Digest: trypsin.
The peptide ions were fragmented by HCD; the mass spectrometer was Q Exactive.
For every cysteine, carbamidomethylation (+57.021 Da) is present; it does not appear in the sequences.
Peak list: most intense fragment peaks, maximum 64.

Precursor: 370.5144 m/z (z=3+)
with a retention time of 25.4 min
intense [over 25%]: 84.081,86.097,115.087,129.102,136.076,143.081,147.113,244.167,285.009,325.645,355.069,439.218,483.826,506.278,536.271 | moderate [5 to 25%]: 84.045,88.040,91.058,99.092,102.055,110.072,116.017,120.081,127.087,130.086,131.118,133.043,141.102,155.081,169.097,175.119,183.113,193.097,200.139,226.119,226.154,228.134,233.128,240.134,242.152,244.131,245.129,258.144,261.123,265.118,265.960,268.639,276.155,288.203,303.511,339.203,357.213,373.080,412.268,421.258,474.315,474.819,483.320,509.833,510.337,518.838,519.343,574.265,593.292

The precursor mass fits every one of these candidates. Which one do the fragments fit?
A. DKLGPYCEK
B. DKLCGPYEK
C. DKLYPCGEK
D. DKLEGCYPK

B = DKLCGPYEK.

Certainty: almost certain
Annotated peaks:
- y1 +K, 147.113
- y2 +E, 276.155
- y3 +Y, 439.218
- y4 +P, 536.271
- y4²⁺, 268.639
- y5 +G, 593.292
- b2 +DK, 244.131
- b3 +L, 357.213
- b5 +CG, 574.265
- y1-H2O, 129.102
- y1-NH3, 130.086
- y2-H2O, 258.144
- b2-H2O, 226.119
- b3-H2O, 339.203
- a1, 88.040
- imm. E-H2O, 84.045
- imm. K-NH3, 84.081
- imm. L/I, 86.097
- imm. E, 102.055
- imm. C(cam), 133.043
- imm. Y, 136.076